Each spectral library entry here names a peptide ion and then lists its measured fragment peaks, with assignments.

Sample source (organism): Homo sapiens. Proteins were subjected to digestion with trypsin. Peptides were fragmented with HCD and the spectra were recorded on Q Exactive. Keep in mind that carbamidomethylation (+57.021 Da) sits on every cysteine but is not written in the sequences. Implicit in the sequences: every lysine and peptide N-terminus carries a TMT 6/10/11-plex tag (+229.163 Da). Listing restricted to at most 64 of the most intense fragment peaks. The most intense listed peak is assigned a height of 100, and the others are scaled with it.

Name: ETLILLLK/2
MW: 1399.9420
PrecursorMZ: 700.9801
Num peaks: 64
110.072 48
120.081 24
136.076 6
141.102 9
159.092 6
169.097 26
173.150 6
175.156 6
188.160 9
195.088 8
230.171 100 cleaved tag
248.181 12
270.145 7
298.140 32
331.218 28 a1+
359.213 37 b1+
376.276 92 y1+
397.209 5
416.233 6
432.262 11 a2+
433.298 71
444.263 7
453.269 9
454.227 6
460.261 42 b2+
478.287 14
489.360 55 y2+
498.291 8
526.802 14
529.319 8
532.367 41
545.351 22 a3+
555.336 6 b3-H2O+
573.345 69 b3+
577.355 19
588.430 7
602.445 38 y3+
645.452 26
658.435 9 a4+
674.393 19
675.416 13
678.972 6
686.430 73 b4+
691.398 56
692.393 15
715.528 42 y4+
745.427 28
776.491 9
799.513 62 b5+
801.539 18
803.519 8
804.483 38
828.612 23 y5+
858.515 19
861.512 11
887.517 13
905.530 61
912.599 36 b6+
941.698 9 y6+
1025.685 13 b7+
1042.744 12 y7+
1202.657 7
1242.828 9
1243.827 25
Match probability: 0.99

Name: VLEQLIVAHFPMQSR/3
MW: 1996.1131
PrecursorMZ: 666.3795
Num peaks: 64
101.072 6 imm(Q)
102.055 6 imm(E)
104.053 6 imm(M)
110.072 100 imm(H)
120.081 30 imm(F)
133.043 4
136.076 25
159.092 14
175.119 10 y1+
188.159 4
209.104 10
212.103 6
230.171 67 cleaved tag
248.181 67
257.140 4
301.243 5 a1+
329.239 9 b1+
344.216 5
376.276 46
400.276 7
442.324 7 b2+
447.315 13
465.787 31
489.363 8
490.315 8
499.346 10
513.337 10
515.301 6
521.252 6 y4+
522.331 13
570.347 5
571.360 15 b3+
572.355 5
581.867 7
584.372 6
586.345 6
588.355 12
594.385 8
595.865 14
601.275 4 y5-NH3+
604.363 14
605.358 6
618.303 27 y5+
652.400 5
655.398 6
672.389 6
695.430 14
699.424 32 b4+
701.443 21
719.390 18
726.438 4
765.371 13 y6+
808.519 5
812.510 26 b5+
832.473 14
864.506 8
902.430 9 y7+
920.537 5
921.528 44
925.599 9 b6+
930.570 6
973.473 8 y8+
1034.617 13
1072.536 6 y9+
Match probability: 0.99

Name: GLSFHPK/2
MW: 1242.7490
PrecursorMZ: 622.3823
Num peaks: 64
110.072 30 imm(H)
112.087 2
120.081 4 imm(F)
136.076 2
155.127 4
156.123 2
157.133 4
158.093 3
159.134 4
173.150 5
175.120 8
175.157 4
176.160 6
186.153 4
188.160 9
229.167 2
230.171 80 cleaved tag
248.182 32
248.206 2
259.198 4 a1+
287.192 17 b1+
316.204 4
318.213 2
329.241 2
343.255 2
372.282 9 a2+
376.277 27 y1+
400.277 13 b2+
416.307 15
433.300 4
455.278 2
459.314 5 a3+
469.297 2 b3-H2O+
472.325 4
473.329 100 y2+
487.310 28 b3+
504.333 2
512.305 5
553.852 2
578.337 2
584.595 2
589.369 8
604.347 2
606.382 17 a4+
610.386 7 y3+
616.367 4 b4-H2O+
634.378 27 b4+
683.463 5
727.448 2
742.428 2
743.442 25 a5+
757.467 3
771.438 26 b5+
797.410 2
844.481 4 y5+
855.008 4
855.493 5
886.502 4
1014.580 4
1068.603 2
1071.589 2
1085.612 10
1086.629 18
1087.627 18
Match probability: 0.99